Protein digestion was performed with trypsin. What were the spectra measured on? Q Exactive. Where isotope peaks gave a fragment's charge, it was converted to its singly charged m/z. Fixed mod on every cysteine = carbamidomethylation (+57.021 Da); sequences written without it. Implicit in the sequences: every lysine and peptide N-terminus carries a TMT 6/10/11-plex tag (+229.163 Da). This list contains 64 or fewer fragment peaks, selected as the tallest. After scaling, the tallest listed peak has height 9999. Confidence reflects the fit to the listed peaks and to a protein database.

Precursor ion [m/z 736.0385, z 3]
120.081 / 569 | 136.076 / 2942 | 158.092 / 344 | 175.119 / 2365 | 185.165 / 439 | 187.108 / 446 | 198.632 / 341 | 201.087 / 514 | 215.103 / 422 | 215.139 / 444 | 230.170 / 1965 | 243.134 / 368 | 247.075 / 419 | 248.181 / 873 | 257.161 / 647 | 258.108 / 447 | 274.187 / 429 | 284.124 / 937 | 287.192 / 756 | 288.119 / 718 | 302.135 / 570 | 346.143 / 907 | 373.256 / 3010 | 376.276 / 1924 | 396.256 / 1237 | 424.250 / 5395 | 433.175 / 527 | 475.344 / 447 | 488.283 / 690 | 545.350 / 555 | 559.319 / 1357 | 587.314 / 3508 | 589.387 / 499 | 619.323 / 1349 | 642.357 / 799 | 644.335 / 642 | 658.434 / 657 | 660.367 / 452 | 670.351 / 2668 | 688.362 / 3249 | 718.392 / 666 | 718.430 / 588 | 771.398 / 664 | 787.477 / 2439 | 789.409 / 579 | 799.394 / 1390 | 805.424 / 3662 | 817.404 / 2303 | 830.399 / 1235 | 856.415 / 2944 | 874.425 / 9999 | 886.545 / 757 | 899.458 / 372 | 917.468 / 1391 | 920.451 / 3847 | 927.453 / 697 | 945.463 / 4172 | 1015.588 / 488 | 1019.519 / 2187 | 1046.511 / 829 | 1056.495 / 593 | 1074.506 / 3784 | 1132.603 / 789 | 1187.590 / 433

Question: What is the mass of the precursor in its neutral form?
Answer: 2205.094 Da. Working: subtract the proton mass 1.00728 from the m/z, then multiply by 3.

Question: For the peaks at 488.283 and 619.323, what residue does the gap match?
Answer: The interval measures 131.040 and matches methionine (M), residue mass 131.040.

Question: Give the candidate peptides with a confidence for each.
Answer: GHYTEGAELVDSVMDVVR
How sure: secure, 99%

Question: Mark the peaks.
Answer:
136.076  Y immonium
158.092  y1-NH3
175.119  y1
187.108  SV internal
201.087  AE internal
215.103  VD internal
215.139  EL-CO internal
230.170  cleaved tag
243.134  EL internal
247.075  MD internal
257.161  y2-NH3
258.108  EGA internal
274.187  y2
284.124  VDS-H2O internal
287.192  b1
288.119  TEG internal
302.135  VDS internal
346.143  VMD internal
373.256  y3
396.256  a2
424.250  b2
433.175  DSVM internal
488.283  y4
559.319  a3
587.314  b3
619.323  y5
660.367  a4
670.351  b4-H2O
688.362  b4
718.392  y6
789.409  a5
799.394  b5-H2O
805.424  y7
817.404  b5
856.415  b6-H2O
874.425  b6
917.468  a7
920.451  y8
927.453  b7-H2O
945.463  b7
1019.519  y9
1046.511  a8
1056.495  b8-H2O
1074.506  b8
1132.603  y10
1187.590  b9